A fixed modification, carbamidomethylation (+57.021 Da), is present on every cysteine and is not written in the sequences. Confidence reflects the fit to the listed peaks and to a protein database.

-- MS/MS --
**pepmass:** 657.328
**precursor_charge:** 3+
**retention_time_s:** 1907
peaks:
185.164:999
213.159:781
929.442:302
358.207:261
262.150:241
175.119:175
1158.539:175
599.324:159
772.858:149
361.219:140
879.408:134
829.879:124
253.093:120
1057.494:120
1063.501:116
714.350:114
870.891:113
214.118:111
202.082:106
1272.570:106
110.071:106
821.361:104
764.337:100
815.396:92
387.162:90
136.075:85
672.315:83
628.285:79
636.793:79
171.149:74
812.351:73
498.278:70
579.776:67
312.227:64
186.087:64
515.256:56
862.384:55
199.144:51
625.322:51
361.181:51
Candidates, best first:
#1 IVVNSNANTQNTDTHVSR - 99%
Elemental formula: C79H132N28O31
Monoisotopic mass: 1968.9613 Da
Observed mass: 1968.962 Da
Peak annotations: 175.119 (y1), 262.150 (y2), 361.219 (y3), 498.278 (y4), 599.324 (y5), 714.350 (y6), 815.396 (y7), 929.442 (y8), 1057.494 (y9), 1158.539 (y10), 579.776 (y10++), 636.793 (y11++), 672.315 (y12++), 772.858 (y14++), 829.879 (y15++), 879.408 (y16++), 213.159 (b2), 312.227 (b3), 628.285 (y11-NH3++), 764.337 (y14-NH3++), 821.361 (y15-NH3++), 870.891 (y16-NH3++), 185.164 (a2), 171.149 (VV-CO internal), 186.087 (NA internal), 199.144 (VV internal), 202.082 (NS internal), 214.118 (VN internal), 387.162 (NSNA internal), 110.071 (Imm-H)

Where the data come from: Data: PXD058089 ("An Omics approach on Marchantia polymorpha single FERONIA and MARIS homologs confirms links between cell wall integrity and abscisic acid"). The material is from Marchantia polymorpha. enzyme=trypsin. Tandem mass spectra were obtained on Q Exactive Plus by means of HCD fragmentation.